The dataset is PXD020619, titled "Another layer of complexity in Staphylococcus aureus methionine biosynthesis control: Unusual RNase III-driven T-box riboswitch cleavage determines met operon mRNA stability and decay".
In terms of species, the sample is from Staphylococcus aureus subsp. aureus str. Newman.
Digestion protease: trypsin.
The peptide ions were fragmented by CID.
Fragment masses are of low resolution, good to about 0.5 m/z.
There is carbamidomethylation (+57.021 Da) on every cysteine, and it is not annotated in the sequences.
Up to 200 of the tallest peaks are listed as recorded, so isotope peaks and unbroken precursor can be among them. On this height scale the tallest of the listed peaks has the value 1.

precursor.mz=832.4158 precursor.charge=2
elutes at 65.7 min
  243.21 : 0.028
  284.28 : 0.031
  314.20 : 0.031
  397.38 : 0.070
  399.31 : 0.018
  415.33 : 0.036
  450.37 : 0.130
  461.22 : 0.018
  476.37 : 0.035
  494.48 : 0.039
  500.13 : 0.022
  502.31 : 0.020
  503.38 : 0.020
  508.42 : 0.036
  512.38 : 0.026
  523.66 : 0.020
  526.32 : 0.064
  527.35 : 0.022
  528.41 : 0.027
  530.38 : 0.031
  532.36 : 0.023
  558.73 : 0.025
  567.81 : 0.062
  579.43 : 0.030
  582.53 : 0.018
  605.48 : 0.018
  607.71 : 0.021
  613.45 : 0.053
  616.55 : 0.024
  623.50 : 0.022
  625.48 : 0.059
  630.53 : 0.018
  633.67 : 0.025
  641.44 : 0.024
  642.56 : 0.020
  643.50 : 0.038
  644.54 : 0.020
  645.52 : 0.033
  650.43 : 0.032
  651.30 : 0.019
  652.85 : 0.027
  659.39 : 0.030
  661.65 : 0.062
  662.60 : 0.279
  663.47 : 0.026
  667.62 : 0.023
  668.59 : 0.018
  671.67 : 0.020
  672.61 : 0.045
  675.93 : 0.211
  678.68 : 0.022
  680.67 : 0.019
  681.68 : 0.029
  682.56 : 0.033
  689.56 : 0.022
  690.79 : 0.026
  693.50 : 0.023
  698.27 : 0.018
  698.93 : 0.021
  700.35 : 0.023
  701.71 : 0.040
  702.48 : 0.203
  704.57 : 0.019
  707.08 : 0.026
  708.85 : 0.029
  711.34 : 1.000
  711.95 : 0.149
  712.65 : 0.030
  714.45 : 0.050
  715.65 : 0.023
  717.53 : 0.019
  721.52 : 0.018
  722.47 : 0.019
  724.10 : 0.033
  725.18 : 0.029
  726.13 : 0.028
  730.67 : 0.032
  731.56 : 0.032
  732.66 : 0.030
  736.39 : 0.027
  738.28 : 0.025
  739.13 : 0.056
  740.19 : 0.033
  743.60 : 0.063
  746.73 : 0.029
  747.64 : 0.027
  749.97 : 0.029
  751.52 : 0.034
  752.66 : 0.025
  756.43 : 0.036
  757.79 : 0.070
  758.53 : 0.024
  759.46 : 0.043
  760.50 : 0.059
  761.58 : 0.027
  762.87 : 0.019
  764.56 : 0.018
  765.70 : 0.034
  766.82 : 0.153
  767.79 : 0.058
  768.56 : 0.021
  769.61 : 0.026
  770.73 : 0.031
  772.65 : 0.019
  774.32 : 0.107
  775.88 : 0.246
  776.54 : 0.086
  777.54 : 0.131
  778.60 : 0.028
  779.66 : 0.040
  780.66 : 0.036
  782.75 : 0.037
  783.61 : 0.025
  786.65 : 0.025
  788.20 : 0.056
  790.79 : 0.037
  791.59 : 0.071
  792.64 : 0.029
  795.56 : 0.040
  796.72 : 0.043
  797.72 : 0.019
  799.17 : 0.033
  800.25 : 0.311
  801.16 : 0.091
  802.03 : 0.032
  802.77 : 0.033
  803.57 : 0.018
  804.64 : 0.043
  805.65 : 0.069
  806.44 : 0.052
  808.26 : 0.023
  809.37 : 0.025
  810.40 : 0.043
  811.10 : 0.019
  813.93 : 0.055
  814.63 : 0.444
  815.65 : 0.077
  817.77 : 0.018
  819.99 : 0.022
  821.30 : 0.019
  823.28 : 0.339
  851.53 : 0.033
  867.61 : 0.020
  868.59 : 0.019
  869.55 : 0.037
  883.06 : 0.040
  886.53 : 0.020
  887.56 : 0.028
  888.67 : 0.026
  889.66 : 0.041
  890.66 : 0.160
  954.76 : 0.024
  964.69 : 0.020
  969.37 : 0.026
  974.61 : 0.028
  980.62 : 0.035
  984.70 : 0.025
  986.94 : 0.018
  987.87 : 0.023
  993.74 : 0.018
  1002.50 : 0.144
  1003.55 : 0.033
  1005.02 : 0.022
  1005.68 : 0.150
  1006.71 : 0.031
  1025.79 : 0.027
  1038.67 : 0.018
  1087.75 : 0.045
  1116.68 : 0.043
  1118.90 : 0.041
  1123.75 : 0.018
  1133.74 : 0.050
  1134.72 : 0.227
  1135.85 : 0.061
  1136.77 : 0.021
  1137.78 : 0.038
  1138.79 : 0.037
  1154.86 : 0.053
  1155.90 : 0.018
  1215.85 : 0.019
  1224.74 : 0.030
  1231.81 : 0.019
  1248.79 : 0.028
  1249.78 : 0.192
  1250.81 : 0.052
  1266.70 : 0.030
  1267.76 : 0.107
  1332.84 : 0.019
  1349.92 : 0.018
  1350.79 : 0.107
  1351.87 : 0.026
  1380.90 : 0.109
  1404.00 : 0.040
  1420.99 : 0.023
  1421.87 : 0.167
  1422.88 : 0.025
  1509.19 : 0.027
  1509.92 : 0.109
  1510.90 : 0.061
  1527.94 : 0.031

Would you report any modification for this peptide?
Yes: a heavy SILAC label on K10 and a heavy SILAC label on K14.

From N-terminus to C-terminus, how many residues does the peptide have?
14 amino acid residues.

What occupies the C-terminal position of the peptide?
Lysine (K).

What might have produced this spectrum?
1. IEATDEDIDK(+8.01)ELEK(+8.01) 0.99

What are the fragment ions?
284.28 y2 +EK(+8.01), 662.60 y5 +K(+8.01)EL, 777.54 y6 +D, 890.66 y7 +I, 1005.68 y8 +D, 1134.72 y9 +E, 1249.78 y10 +D, 1350.79 y11 +T, 675.93 y11 2+, 1421.87 y12 +A, 711.34 y12 2+, 775.88 y13 2+ +E, 243.21 b2 +IE, 415.33 b4 +AT, 530.38 b5 +D, 659.39 b6 +E, 774.32 b7 +D, 887.56 b8 +I, 1002.50 b9 +D, 1267.76 b11 +K(+8.01)E, 1380.90 b12 +L, 1509.92 b13 +E, 508.42 y4-H2O, 645.52 y5-NH3, 760.50 y6-NH3, 1116.68 y9-H2O, 702.48 y12-H2O 2+, 512.38 b5-H2O, 641.44 b6-H2O, 756.43 b7-H2O, 869.55 b8-H2O, 823.28 prec-H2O 2+, 663.47 y5 isotope, 761.58 y6-NH3 isotope, 778.60 y6 isotope, 1003.55 b9 isotope, 1006.71 y8 isotope, 1135.85 y9 isotope, 1250.81 y10 isotope, 1351.87 y11 isotope, 1422.88 y12 isotope, 1510.90 b13 isotope